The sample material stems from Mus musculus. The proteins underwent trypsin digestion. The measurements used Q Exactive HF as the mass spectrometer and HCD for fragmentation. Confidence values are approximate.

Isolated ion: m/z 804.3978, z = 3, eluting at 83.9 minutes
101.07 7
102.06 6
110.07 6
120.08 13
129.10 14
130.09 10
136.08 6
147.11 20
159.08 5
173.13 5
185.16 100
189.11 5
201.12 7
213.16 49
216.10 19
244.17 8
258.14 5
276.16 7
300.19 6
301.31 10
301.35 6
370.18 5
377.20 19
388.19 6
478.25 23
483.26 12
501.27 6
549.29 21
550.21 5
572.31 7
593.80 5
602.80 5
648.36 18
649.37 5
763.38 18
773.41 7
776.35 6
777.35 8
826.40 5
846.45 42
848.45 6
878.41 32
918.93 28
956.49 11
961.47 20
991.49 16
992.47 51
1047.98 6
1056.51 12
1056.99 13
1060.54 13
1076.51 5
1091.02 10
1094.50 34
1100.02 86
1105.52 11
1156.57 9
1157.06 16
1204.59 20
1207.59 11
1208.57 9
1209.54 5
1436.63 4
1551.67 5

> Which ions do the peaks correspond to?
147.11 [y1 +K] | 276.16 [y2 +E] | 377.20 [y3 +T] | 189.11 [y3^2] | 478.25 [y4 +T] | 549.29 [y5 +A] | 648.36 [y6 +V] | 763.38 [y7 +D] | 878.41 [y8 +D] | 991.49 [y9 +L] | 1094.50 [y10 +C] | 1207.59 [y11 +I] | 918.93 [y17^2] | 992.47 [y18^2 +F] | 1056.51 [y19^2 +Q] | 1100.02 [y20^2 +S] | 1156.57 [y21^2 +L] | 213.16 [b2 +VL] | 300.19 [b3 +S] | 1204.59 [b11] | 602.80 [b11^2] | 129.10 [y1-H2O] | 130.09 [y1-NH3] | 258.14 [y2-H2O] | 1047.98 [y19-NH3^2] | 593.80 [b11-H2O^2] | 185.16 [a2] | 159.08 [int(AS)] | 173.13 [int(LS-CO)] | 201.12 [int(LS)] | 216.10 [int(SQ)] | 101.07 [immonium Q] | 102.06 [immonium E] | 120.08 [immonium F] | 1157.06 [y21^2 isotope]

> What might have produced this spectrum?
VLSQFGERASEICLDDVATTEK (0.99)

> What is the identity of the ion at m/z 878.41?
Peak at m/z 878.41, assigned y8: the last 8 residues (DDVATTEK), charge 1+.

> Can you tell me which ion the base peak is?
m/z 185.16 is due to a2, that is, the first 2 residues (VL), charge 1+, minus CO.

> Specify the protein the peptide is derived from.
Nischarin (Nisch, Q80TM9), residues 426 to 447.

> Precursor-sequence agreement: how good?
The error is +1.2 ppm relative to the theoretical m/z of 804.3968.